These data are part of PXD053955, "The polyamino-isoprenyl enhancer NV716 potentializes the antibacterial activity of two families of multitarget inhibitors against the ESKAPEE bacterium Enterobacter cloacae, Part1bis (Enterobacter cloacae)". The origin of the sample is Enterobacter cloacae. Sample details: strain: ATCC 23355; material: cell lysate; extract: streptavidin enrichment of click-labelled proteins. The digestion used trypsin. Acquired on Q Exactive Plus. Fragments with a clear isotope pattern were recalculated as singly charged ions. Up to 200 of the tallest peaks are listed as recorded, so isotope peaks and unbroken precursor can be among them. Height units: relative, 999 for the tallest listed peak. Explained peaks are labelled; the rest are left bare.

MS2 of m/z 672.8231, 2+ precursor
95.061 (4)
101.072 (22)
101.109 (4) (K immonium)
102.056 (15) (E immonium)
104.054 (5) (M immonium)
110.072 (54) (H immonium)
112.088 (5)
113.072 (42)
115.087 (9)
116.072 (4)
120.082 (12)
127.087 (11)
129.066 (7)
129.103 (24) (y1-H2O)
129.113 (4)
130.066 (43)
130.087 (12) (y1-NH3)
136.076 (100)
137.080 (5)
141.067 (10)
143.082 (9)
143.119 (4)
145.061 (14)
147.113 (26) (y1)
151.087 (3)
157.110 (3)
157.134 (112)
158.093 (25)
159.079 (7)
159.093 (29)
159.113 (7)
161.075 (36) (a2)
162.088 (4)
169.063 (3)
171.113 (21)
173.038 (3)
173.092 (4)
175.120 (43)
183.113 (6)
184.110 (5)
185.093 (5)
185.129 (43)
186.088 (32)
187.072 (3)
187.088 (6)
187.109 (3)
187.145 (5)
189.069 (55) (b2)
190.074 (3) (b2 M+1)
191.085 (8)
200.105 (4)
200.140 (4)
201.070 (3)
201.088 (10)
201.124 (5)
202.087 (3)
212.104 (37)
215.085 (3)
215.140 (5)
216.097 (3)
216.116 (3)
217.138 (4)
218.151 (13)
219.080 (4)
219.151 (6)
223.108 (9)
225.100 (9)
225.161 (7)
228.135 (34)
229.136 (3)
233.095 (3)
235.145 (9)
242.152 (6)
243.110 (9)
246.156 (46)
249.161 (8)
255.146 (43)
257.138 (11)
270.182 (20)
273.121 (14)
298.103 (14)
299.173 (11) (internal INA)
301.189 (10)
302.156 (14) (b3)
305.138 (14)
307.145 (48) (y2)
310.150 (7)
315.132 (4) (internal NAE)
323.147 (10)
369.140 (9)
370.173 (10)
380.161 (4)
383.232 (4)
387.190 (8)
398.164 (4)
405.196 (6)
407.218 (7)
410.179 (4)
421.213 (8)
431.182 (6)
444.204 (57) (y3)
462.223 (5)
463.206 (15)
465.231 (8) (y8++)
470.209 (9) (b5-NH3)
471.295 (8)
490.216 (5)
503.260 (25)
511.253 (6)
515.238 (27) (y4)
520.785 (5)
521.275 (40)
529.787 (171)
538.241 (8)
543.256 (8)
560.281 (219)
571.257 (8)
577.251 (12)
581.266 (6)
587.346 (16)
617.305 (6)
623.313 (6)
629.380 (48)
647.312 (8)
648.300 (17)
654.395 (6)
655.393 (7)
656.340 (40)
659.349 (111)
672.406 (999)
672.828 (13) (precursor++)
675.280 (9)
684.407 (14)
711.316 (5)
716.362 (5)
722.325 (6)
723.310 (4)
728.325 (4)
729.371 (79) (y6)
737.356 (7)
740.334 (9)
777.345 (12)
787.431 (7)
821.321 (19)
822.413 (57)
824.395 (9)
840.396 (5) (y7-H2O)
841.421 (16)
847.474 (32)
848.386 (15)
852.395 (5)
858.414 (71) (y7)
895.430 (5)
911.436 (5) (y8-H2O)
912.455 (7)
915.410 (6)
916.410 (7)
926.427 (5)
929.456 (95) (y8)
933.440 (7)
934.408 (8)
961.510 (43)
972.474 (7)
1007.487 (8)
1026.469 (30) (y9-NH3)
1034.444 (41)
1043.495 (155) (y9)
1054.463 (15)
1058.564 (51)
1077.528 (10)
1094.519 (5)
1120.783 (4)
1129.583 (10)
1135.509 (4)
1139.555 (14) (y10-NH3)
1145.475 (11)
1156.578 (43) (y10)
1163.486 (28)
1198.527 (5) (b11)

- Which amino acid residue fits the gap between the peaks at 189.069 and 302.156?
  The gap is 113.087, which matches leucine or isoleucine (L/I), residue mass 113.084.

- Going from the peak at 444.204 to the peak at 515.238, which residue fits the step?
  The peaks are 71.034 apart, matching alanine (A) with residue mass 71.037.

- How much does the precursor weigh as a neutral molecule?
  From (m/z − 1.00728) × 2 we get 1343.632 Da.

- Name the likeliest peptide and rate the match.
  GMINAETLAHC(cam)K (confidence 99%)